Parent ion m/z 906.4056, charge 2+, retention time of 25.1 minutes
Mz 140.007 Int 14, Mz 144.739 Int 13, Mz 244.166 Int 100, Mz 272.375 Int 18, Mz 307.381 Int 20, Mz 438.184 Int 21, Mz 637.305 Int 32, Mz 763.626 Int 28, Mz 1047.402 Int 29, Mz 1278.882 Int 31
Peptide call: KDQQHKDEDEEGEPK (prob. 60%); alternatively none of these (prob. 40%)
Measured neutral mass: 1810.797 Da
Peak identities:
Mz 140.007 Int 14 (?), Mz 144.739 Int 13 (?), Mz 244.166 Int 100 (y(2)), Mz 272.375 Int 18 (?), Mz 307.381 Int 20 (?), Mz 438.184 Int 21 (?), Mz 637.305 Int 32 (b(5)), Mz 763.626 Int 28 (?), Mz 1047.402 Int 29 (y(9)), Mz 1278.882 Int 31 (?)

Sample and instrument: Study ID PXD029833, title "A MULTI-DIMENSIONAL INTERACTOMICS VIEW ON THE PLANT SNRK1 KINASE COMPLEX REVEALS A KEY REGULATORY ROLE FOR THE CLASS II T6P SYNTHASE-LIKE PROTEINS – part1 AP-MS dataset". Derived from Arabidopsis thaliana. Enzyme: trypsin.